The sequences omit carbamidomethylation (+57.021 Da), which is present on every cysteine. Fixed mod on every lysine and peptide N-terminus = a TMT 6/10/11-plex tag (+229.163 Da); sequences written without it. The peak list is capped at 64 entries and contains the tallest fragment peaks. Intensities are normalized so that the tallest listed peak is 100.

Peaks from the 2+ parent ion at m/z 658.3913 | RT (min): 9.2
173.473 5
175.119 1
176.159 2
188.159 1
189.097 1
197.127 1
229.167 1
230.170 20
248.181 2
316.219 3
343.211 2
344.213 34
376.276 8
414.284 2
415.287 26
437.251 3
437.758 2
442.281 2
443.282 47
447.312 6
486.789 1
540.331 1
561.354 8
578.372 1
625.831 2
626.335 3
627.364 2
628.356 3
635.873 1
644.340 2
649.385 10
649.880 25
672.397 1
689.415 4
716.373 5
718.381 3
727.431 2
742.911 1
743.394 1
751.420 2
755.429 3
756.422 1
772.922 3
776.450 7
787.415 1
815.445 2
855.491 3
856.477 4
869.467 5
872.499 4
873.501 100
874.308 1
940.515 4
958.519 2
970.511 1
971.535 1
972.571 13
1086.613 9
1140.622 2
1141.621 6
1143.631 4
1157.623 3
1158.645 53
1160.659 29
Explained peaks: 376.276 [y1], 447.312 [y2], 561.354 [y3], 689.415 [y4], 776.450 [y5], 873.501 [y6], 437.251 [y6 2+], 972.571 [y7], 486.789 [y7 2+], 344.213 [b1], 443.282 [b2], 540.331 [b3], 627.364 [b4], 755.429 [b5], 869.467 [b6], 940.515 [b7], 672.397 [y4-NH3], 855.491 [y6-H2O], 856.477 [y6-NH3], 316.219 [a1], 415.287 [a2], 727.431 [a5], 649.385 [prec-H2O 2+], 649.880 [prec-NH3 2+], 197.127 [internal VP], 230.170 [tag ion]
Proposed sequence: NVPSQNAK, very strong, 99%
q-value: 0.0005 | Precursor neutral mass: 1314.768 Da | Residues whose order the peaks leave open: none

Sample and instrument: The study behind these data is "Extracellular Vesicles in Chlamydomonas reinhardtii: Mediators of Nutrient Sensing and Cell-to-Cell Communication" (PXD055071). The analysed material came from Chlamydomonas reinhardtii. The sample: material: extracellular vesicles from culture medium. Digestion protease: trypsin. Tandem mass spectra were obtained on Orbitrap Fusion by means of HCD fragmentation.